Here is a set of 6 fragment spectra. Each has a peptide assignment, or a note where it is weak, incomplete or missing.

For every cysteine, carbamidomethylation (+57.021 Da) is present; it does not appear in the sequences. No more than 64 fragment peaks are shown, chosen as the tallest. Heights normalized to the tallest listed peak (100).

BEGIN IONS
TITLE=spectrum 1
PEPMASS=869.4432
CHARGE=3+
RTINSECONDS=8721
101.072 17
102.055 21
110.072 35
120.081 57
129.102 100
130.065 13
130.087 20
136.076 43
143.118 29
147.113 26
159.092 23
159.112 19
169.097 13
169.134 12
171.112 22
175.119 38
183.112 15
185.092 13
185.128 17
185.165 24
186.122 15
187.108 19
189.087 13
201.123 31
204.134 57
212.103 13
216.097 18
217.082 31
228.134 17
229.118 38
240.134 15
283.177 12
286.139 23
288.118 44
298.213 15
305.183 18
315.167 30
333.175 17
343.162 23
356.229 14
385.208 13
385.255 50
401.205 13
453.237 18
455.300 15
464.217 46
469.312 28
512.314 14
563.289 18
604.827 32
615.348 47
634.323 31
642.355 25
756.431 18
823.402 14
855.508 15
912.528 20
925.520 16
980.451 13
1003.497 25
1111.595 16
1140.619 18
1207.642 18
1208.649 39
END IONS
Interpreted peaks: 102.055 -> imm(E); 129.102 -> y1-H2O+; 130.087 -> y1-NH3+; 147.113 -> y1+; 186.122 -> y2-H2O+; 187.108 -> y2-NH3+; 189.087 -> a2+; 204.134 -> y2+; 217.082 -> b2+; 228.134 -> int. GAV; 286.139 -> int. GID; 288.118 -> b3+; 315.167 -> y3-H2O+; 333.175 -> y3+; 356.229 -> int. KGAV; 385.208 -> int. VGID; 401.205 -> b4+; 464.217 -> y4+; 563.289 -> y5+; 634.323 -> y6+; 756.431 -> b8+; 855.508 -> b9+; 912.528 -> b10+; 980.451 -> y9+; 1140.619 -> b12+
Possible peptides:
#1 SEAIKGAVVGIDLGTTNSCVAVMEGK (prob. 0.99)
Modified residues: only the fixed ones
Intensity explained: 41%

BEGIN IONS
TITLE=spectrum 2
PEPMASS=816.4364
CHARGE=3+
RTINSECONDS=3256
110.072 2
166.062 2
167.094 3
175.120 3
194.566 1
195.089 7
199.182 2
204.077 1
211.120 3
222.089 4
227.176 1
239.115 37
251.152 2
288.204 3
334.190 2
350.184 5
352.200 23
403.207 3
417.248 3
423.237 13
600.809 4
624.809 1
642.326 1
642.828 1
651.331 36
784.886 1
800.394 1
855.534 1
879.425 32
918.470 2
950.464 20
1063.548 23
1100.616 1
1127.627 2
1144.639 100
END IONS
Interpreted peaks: 110.072 -> imm(H); 175.120 -> y1+; 211.120 -> b2-NH3+; 288.204 -> y2+; 334.190 -> int. THL-H2O; 352.200 -> int. THL; 417.248 -> y3+; 423.237 -> int. THLA; 600.809 -> y10++; 642.326 -> y11-H2O++; 642.828 -> y11-H2O++ 13C; 651.331 -> y11++; 879.425 -> y7+; 950.464 -> y8+; 1063.548 -> y9+
Possible peptides:
#1 RARAHVDALRTHLAPYSDELR (prob. 0.90)
Modified residues: none
Intensity explained: 49%

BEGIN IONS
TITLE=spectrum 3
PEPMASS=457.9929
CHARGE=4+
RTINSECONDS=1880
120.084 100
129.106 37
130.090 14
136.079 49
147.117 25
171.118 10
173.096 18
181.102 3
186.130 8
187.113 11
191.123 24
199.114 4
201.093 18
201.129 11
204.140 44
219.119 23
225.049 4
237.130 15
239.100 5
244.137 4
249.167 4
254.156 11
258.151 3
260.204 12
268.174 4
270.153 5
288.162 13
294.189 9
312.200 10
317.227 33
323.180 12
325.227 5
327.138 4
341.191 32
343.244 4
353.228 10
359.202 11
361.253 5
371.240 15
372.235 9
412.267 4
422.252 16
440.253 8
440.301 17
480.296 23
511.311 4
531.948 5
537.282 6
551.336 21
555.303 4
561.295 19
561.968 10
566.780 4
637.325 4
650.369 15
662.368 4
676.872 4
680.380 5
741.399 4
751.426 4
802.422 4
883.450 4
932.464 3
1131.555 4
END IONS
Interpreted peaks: 555.303 -> y10++; 566.780 -> b10-NH3++
Possible peptides:
#1 MVLTKM(+15.99)KETAEAYLGK (prob. 0.35)
#2 M(+15.99)VLTKMKETAEAYLGK (prob. 0.25)
#3 anything else (prob. 0.40)

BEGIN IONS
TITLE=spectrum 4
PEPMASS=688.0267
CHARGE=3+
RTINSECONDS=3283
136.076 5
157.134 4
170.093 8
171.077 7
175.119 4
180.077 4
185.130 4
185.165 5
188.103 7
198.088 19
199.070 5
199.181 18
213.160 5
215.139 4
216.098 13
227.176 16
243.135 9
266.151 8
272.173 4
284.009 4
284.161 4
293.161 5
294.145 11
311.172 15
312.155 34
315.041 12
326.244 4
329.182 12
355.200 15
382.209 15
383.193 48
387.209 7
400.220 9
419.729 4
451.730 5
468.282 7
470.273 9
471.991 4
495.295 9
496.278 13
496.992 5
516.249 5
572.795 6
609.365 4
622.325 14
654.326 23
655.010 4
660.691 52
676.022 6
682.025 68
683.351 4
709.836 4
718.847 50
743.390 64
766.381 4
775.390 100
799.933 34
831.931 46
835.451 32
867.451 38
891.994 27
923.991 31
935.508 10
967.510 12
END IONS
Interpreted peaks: 136.076 -> imm(Y); 157.134 -> int. LA-CO; 175.119 -> y1+; 185.130 -> int. LA; 188.103 -> a2+; 198.088 -> b2-H2O+; 199.070 -> b2-NH3+; 199.181 -> int. II-CO; 215.139 -> int. IE-CO; 216.098 -> b2+; 227.176 -> int. II; 243.135 -> int. IE; 272.173 -> y2+; 311.172 -> b3-H2O+; 312.155 -> b3-NH3+; 329.182 -> b3+; 382.209 -> b4-H2O+; 383.193 -> b4-NH3+; 387.209 -> y6++; 400.220 -> b4+; 419.729 -> y7-CH4SO++; 451.730 -> y7++; 470.273 -> y4+; 495.295 -> b5-H2O+; 496.278 -> b5-NH3+; 516.249 -> y8++; 572.795 -> y9++; 609.365 -> b6-NH3+; 622.325 -> y10-CH4SO++; 654.326 -> y10++; 682.025 -> precursor-H2O+++; 709.836 -> y11-H2O++; 718.847 -> y11++; 743.390 -> y12-CH4SO++; 766.381 -> y12-H2O++; 775.390 -> y12++; 799.933 -> y13-CH4SO++; 831.931 -> y13++; 835.451 -> y14-CH4SO++; 867.451 -> y14++; 891.994 -> y15-CH4SO++; 923.991 -> y15++; 935.508 -> y16-CH4SO++; 967.510 -> y16++
Possible peptides:
#1 QSLAIIEYLEEM(+15.99)RPTPR (prob. 0.99)
Modified residues: oxidation on M12
Intensity explained: 84%

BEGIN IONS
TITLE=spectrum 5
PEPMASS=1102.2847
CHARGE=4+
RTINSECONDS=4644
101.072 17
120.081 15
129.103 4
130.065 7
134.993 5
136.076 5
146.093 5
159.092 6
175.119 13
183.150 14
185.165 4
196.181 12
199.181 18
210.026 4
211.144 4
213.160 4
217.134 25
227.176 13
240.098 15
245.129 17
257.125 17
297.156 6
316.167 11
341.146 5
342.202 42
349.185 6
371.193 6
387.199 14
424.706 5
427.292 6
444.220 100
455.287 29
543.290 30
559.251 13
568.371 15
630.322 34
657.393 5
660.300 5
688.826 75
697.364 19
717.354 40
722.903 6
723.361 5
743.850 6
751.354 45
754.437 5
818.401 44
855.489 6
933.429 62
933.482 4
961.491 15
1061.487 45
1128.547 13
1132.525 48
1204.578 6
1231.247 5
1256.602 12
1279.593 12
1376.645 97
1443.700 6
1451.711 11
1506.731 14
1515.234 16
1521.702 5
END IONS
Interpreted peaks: 101.072 -> imm(Q); 120.081 -> imm(F); 175.119 -> y1+; 199.181 -> int. IL-CO; 217.134 -> int. PF-CO; 227.176 -> int. IL; 245.129 -> int. PF; 316.167 -> int. PFA; 342.202 -> int. ILD; 371.193 -> int. LEQ; 387.199 -> y3+; 444.220 -> y4+; 455.287 -> int. ILDI; 543.290 -> y5+; 559.251 -> int. PFAQD; 630.322 -> y6+; 660.300 -> int. PFAQDT; 688.826 -> y13++; 717.354 -> y7+; 743.850 -> y14-H2O++; 818.401 -> y8+; 933.429 -> y9+; 1061.487 -> y10+; 1132.525 -> y11+; 1279.593 -> y12+; 1376.645 -> y13+; 1506.731 -> b26-NH3++; 1515.234 -> b26++
Possible peptides:
#1 (+43.01)-NEKILDILGETCKSEPVKEESSELEQPFAQDTSSVGPDR via the M+1 peak (prob. 0.90)
Modified residues: carbamylation on the N-terminus
Intensity explained: 73%

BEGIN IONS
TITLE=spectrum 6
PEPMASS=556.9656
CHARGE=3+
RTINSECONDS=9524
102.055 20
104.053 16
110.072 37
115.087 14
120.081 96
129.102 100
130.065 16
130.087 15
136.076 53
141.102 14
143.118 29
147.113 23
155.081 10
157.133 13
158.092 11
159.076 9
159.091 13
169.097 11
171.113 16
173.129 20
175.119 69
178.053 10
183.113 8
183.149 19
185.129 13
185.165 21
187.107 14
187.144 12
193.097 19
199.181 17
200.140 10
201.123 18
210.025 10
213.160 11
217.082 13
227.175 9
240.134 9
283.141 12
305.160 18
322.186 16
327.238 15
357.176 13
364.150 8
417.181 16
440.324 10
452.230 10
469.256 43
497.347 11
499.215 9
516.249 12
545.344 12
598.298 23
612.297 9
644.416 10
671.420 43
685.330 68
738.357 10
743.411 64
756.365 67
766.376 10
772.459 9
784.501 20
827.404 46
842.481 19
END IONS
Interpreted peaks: 102.055 -> imm(E); 104.053 -> imm(M); 120.081 -> imm(F); 143.118 -> int. IG-CO; 158.092 -> y1-NH3+; 159.076 -> int. AS; 171.113 -> int. IG; 175.119 -> y1+; 185.165 -> int. VI-CO; 213.160 -> int. VI; 217.082 -> int. SE; 305.160 -> y2-NH3+; 322.186 -> y2+; 327.238 -> b3+; 357.176 -> int. DVAA; 364.150 -> int. SEF; 417.181 -> int. IGMD; 440.324 -> b4+; 452.230 -> y3-NH3+; 469.256 -> y3+; 497.347 -> b5+; 598.298 -> y4+; 685.330 -> y5+; 738.357 -> y6-H2O+; 743.411 -> b7+; 756.365 -> y6+; 827.404 -> y7+; 842.481 -> b8+
Possible peptides:
#1 KVVIGMDVAASEFFR (prob. 0.99)
Modified residues: none
Intensity explained: 54%

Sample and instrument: Organism(s): Homo sapiens. Fragmentation: HCD.